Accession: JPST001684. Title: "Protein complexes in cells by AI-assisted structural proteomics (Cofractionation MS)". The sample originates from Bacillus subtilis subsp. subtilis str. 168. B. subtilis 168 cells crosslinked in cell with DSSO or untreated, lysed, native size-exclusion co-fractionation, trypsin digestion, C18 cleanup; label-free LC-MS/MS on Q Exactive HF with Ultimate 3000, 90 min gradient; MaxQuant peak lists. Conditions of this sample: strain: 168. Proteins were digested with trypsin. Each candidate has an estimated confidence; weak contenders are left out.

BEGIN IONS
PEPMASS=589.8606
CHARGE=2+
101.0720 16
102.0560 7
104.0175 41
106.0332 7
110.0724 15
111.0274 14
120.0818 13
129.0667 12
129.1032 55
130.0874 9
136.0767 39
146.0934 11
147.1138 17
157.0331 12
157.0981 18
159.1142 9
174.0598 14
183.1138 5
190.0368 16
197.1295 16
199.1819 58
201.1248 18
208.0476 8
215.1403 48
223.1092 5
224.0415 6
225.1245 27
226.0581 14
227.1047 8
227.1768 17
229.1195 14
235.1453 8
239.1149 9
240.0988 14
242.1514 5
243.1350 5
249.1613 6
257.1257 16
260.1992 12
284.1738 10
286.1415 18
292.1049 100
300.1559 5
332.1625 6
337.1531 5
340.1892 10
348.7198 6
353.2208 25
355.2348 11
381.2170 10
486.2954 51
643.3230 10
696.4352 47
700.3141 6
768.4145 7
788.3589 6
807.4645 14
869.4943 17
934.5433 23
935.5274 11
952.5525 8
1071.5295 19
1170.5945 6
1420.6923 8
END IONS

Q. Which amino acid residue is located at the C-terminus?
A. K = lysine.

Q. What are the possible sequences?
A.
  LIQQPLPELK: near certain, 99%

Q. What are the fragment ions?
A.
101.0720  Q immonium
102.0560  E immonium
129.1032  y(1)-H2O
130.0874  y(1)-NH3
147.1138  y(1)
199.1819  a(2)
227.1768  b(2)
260.1992  y(2)
340.1892  LPE internal
348.7198  y(6) 2+
355.2348  b(3)
486.2954  y(4)
696.4352  y(6)
807.4645  y(7)-NH3
934.5433  y(8)-H2O
935.5274  y(8)-NH3
952.5525  y(8)

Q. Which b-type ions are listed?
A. b2 and b3.

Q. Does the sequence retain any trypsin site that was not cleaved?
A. No missed cleavages.